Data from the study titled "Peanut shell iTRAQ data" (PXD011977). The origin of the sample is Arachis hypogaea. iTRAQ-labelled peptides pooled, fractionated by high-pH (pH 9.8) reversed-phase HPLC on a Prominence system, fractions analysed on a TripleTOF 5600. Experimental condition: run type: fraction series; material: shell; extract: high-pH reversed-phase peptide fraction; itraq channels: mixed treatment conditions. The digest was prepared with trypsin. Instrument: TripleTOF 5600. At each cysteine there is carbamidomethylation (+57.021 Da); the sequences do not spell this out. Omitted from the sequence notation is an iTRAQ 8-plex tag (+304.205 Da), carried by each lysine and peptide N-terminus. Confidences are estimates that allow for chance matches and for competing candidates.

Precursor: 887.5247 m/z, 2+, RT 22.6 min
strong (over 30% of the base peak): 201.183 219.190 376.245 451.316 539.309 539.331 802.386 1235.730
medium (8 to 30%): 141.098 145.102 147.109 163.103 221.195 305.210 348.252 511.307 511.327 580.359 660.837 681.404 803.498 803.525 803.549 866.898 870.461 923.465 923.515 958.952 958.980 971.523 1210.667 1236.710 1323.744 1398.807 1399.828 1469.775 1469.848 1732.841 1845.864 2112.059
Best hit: AYPSFTPAAIK
Match probability: 99%
Elemental formula: C70[13C]14H132N18[15N]2O21; Calculated monoisotopic mass: 1773.0286 Da; Matched intensity: 41%; Cleavages seen: 5 of 10; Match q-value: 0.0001; Measured neutral mass: 1773.035 Da; Order taken from the database: P3-F5, P7-I10
What each peak is: 451.316 is y1, 803.525 is y5, 1235.730 is y9, 1398.807 is y10, 376.245 is b1, 539.309 is b2, 870.461 is b5, 971.523 is b6, 1323.744 is b10, 348.252 is a1, 511.327 is a2, 305.210 is cleaved tag